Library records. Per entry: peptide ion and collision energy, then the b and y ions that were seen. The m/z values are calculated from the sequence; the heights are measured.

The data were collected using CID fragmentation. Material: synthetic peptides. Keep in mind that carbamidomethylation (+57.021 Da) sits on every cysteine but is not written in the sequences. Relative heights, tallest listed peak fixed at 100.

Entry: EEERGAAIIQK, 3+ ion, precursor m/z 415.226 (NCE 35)
mz 147.113 abund 4 y1, mz 194.631 abund 4 y3(2+)
mz 251.173 abund 30 y4(2+), mz 259.092 abund 1 b2
mz 272.622 abund 1 b4(2+), mz 275.171 abund 9 y2
mz 286.692 abund 33 y5(2+), mz 301.132 abund 1 b5(2+)
mz 322.211 abund 5 y6(2+), mz 336.651 abund 1 b6(2+)
mz 350.721 abund 2 y7(2+), mz 372.170 abund 3 b7(2+)
mz 388.135 abund 90 b3, mz 388.255 abund 90 y3
mz 428.712 abund 21 b8(2+), mz 428.772 abund 21 y8(2+)
mz 485.254 abund 2 b9(2+), mz 493.293 abund 11 y9(2+)
mz 501.340 abund 71 y4, mz 544.236 abund 1 b4
mz 549.283 abund 1 b10(2+), mz 557.814 abund 2 y10(2+)
mz 572.377 abund 100 y5, mz 601.258 abund 1 b5
mz 643.414 abund 2 y6, mz 672.295 abund 1 b6
mz 700.435 abund 2 y7, mz 743.332 abund 1 b7
mz 856.416 abund 1 b8, mz 856.536 abund 1 y8

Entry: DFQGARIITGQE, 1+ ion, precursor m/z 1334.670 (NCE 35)
mz 391.161 abund 1 b3, mz 434.188 abund 1 y4
mz 448.183 abund 1 b4, mz 519.220 abund 1 b5
mz 547.272 abund 1 y5, mz 660.356 abund 1 y6
mz 675.321 abund 3 b6, mz 788.405 abund 1 b7
mz 816.457 abund 1 y7, mz 887.495 abund 1 y8
mz 901.489 abund 1 b8, mz 944.516 abund 3 y9
mz 1002.537 abund 1 b9, mz 1059.558 abund 2 b10
mz 1072.575 abund 4 y10, mz 1187.617 abund 10 b11
mz 1219.643 abund 100 y11

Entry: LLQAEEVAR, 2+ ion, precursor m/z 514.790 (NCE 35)
mz 175.119 abund 5 y1, mz 227.175 abund 27 b2
mz 237.637 abund 1 y4(2+), mz 246.156 abund 18 y2
mz 302.158 abund 1 y5(2+), mz 337.677 abund 1 y6(2+)
mz 345.224 abund 12 y3, mz 355.234 abund 28 b3
mz 401.706 abund 88 y7(2+), mz 426.271 abund 12 b4
mz 458.248 abund 15 y8(2+), mz 474.267 abund 20 y4
mz 555.314 abund 8 b5, mz 603.310 abund 33 y5
mz 674.347 abund 88 y6, mz 684.356 abund 6 b6
mz 783.425 abund 8 b7, mz 802.405 abund 100 y7
mz 854.462 abund 7 b8, mz 915.489 abund 3 y8

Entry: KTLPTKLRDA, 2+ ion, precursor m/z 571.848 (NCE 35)
mz 230.150 abund 1 b2, mz 343.234 abund 8 b3
mz 361.183 abund 4 y3, mz 391.760 abund 1 b7(2+)
mz 400.735 abund 43 y7(2+), mz 440.287 abund 1 b4
mz 457.277 abund 14 y8(2+), mz 469.811 abund 15 b8(2+)
mz 474.267 abund 17 y4, mz 507.801 abund 44 y9(2+)
mz 527.324 abund 100 b9(2+), mz 541.334 abund 22 b5
mz 602.362 abund 2 y5, mz 669.429 abund 9 b6
mz 703.410 abund 10 y6, mz 800.462 abund 60 y7
mz 913.547 abund 14 y8, mz 1014.594 abund 17 y9

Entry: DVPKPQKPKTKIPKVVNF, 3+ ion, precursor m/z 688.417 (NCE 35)
mz 215.103 abund 1 b2, mz 269.155 abund 1 b5(2+)
mz 280.129 abund 3 y2, mz 312.155 abund 1 b3
mz 333.184 abund 1 b6(2+), mz 352.211 abund 1 y6(2+)
mz 379.198 abund 2 y3, mz 397.232 abund 1 b7(2+)
mz 440.250 abund 1 b4, mz 445.758 abund 2 b8(2+)
mz 478.266 abund 1 y4, mz 509.806 abund 4 b9(2+)
mz 523.324 abund 9 y9(2+), mz 537.303 abund 2 b5
mz 560.330 abund 3 b10(2+), mz 587.371 abund 5 y10(2+)
mz 606.361 abund 24 y5, mz 624.377 abund 10 b11(2+)
mz 635.898 abund 11 y11(2+), mz 665.362 abund 8 b6
mz 680.919 abund 6 b12(2+), mz 703.414 abund 13 y6
mz 763.974 abund 2 y13(2+), mz 793.457 abund 6 b7
mz 793.493 abund 6 b14(2+), mz 812.501 abund 100 y14(2+)
mz 816.498 abund 5 y7, mz 843.027 abund 11 b15(2+)
mz 876.548 abund 7 y15(2+), mz 890.509 abund 1 b8
mz 892.561 abund 17 b16(2+), mz 925.075 abund 54 y16(2+)
mz 944.593 abund 3 y8, mz 949.583 abund 8 b17(2+)
mz 974.609 abund 1 y17(2+), mz 1018.604 abund 1 b9
mz 1045.641 abund 6 y9, mz 1119.652 abund 1 b10
mz 1173.735 abund 1 y10, mz 1247.747 abund 1 b11
mz 1270.788 abund 2 y11, mz 1360.831 abund 1 b12
mz 1623.995 abund 1 y14

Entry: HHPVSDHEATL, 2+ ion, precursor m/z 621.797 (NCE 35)
mz 233.150 abund 1 y2, mz 275.125 abund 55 b2
mz 304.187 abund 1 y3, mz 337.156 abund 1 b6(2+)
mz 343.161 abund 1 y6(2+), mz 405.686 abund 1 b7(2+)
mz 433.229 abund 1 y4, mz 470.207 abund 21 b8(2+)
mz 471.246 abund 2 b4, mz 484.738 abund 2 y9(2+)
mz 505.726 abund 49 b9(2+), mz 553.267 abund 35 y10(2+)
mz 556.249 abund 35 b10(2+), mz 558.278 abund 5 b5
mz 570.288 abund 8 y5, mz 673.305 abund 6 b6
mz 685.315 abund 1 y6, mz 772.347 abund 4 y7
mz 810.364 abund 8 b7, mz 871.416 abund 1 y8
mz 939.407 abund 4 b8, mz 968.468 abund 100 y9
mz 1010.444 abund 3 b9, mz 1105.527 abund 2 y10

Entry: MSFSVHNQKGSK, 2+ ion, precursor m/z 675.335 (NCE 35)
mz 219.080 abund 3 b2, mz 234.145 abund 3 y2
mz 291.166 abund 21 y3, mz 331.185 abund 1 y6(2+)
mz 345.157 abund 1 b6(2+), mz 366.148 abund 3 b3
mz 399.714 abund 11 y7(2+), mz 402.179 abund 4 b7(2+)
mz 419.261 abund 9 y4, mz 449.249 abund 4 y8(2+)
mz 453.180 abund 6 b4, mz 466.208 abund 3 b8(2+)
mz 492.765 abund 18 y9(2+), mz 530.256 abund 9 b9(2+)
mz 547.320 abund 9 y5, mz 552.249 abund 4 b5
mz 558.766 abund 8 b10(2+), mz 566.299 abund 50 y10(2+)
mz 602.282 abund 39 b11(2+), mz 609.815 abund 37 y11(2+)
mz 661.363 abund 56 y6, mz 689.308 abund 16 b6
mz 798.422 abund 100 y7, mz 803.350 abund 13 b7
mz 897.490 abund 23 y8, mz 931.409 abund 16 b8
mz 984.522 abund 27 y9, mz 1059.504 abund 26 b9
mz 1116.526 abund 4 b10, mz 1131.591 abund 4 y10
mz 1203.557 abund 31 b11, mz 1218.623 abund 2 y11

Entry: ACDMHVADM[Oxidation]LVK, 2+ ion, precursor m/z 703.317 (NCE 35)
mz 232.075 abund 6 b2, mz 246.181 abund 9 y2
mz 346.686 abund 30 y6(2+), mz 347.102 abund 30 b3
mz 359.265 abund 5 y3, mz 393.157 abund 1 b7(2+)
mz 396.220 abund 1 y7(2+), mz 450.671 abund 2 b8(2+)
mz 464.750 abund 16 y8(2+), mz 478.142 abund 8 b4
mz 506.301 abund 56 y4, mz 524.188 abund 16 b9(2+)
mz 530.270 abund 28 y9(2+), mz 580.730 abund 19 b10(2+)
mz 615.201 abund 38 b5, mz 621.328 abund 37 y5
mz 630.265 abund 25 b11(2+), mz 667.799 abund 19 y11(2+)
mz 692.365 abund 68 y6, mz 714.270 abund 41 b6
mz 785.307 abund 23 b7, mz 791.433 abund 55 y7
mz 900.334 abund 67 b8, mz 928.492 abund 38 y8
mz 1047.369 abund 12 b9, mz 1059.533 abund 15 y9
mz 1160.453 abund 21 b10, mz 1174.559 abund 22 y10
mz 1259.522 abund 100 b11

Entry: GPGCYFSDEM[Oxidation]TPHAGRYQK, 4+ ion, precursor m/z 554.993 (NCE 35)
mz 198.783 abund 3 y4(3+), mz 212.103 abund 2 b3
mz 275.171 abund 2 y2, mz 287.156 abund 1 y7(3+)
mz 319.507 abund 4 y8(3+), mz 326.182 abund 2 y5(2+)
mz 353.189 abund 4 y9(3+), mz 361.701 abund 4 y6(2+)
mz 372.134 abund 19 b4, mz 402.201 abund 5 y10(3+)
mz 430.230 abund 9 y7(2+), mz 438.235 abund 5 y3
mz 445.215 abund 13 y11(3+), mz 478.757 abund 40 y8(2+)
mz 483.558 abund 24 y12(3+), mz 512.568 abund 39 y13(3+)
mz 529.281 abund 25 y9(2+), mz 535.197 abund 82 b5
mz 561.591 abund 1 y14(3+), mz 593.912 abund 7 b16(3+)
mz 594.336 abund 10 y4, mz 602.798 abund 43 y10(2+)
mz 615.946 abund 22 y15(3+), mz 648.266 abund 7 b17(3+)
mz 667.320 abund 99 y11(2+), mz 682.265 abund 41 b6
mz 688.296 abund 20 y17(3+), mz 690.953 abund 15 b18(3+)
mz 722.394 abund 11 y6, mz 724.833 abund 82 y12(2+)
mz 748.284 abund 4 b13(2+), mz 768.349 abund 100 y13(2+)
mz 769.297 abund 25 b7, mz 783.803 abund 9 b14(2+)
mz 841.883 abund 4 y14(2+), mz 859.453 abund 1 y7
mz 884.324 abund 8 b8, mz 890.364 abund 3 b16(2+)
mz 923.415 abund 6 y15(2+), mz 956.506 abund 1 y8
mz 1013.367 abund 2 b9, mz 1057.554 abund 1 y9
mz 1080.467 abund 1 y18(2+), mz 1160.402 abund 1 b10

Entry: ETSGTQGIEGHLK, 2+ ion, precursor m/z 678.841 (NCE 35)
mz 231.098 abund 1 b2, mz 260.197 abund 5 y2
mz 318.130 abund 1 b3, mz 375.151 abund 1 b4
mz 377.216 abund 1 y7(2+), mz 397.256 abund 3 y3
mz 441.246 abund 4 y8(2+), mz 454.277 abund 18 y4
mz 476.199 abund 2 b5, mz 491.769 abund 2 y9(2+)
mz 520.280 abund 7 y10(2+), mz 549.247 abund 1 b11(2+)
mz 563.796 abund 41 y11(2+), mz 583.320 abund 28 y5
mz 604.257 abund 5 b6, mz 605.789 abund 5 b12(2+)
mz 614.320 abund 58 y12(2+), mz 661.279 abund 100 b7
mz 696.404 abund 5 y6, mz 753.425 abund 40 y7
mz 774.363 abund 3 b8, mz 881.484 abund 14 y8
mz 903.405 abund 4 b9, mz 960.427 abund 1 b10
mz 982.532 abund 5 y9, mz 1039.553 abund 7 y10
mz 1097.486 abund 5 b11, mz 1126.585 abund 6 y11
mz 1210.570 abund 9 b12, mz 1227.633 abund 1 y12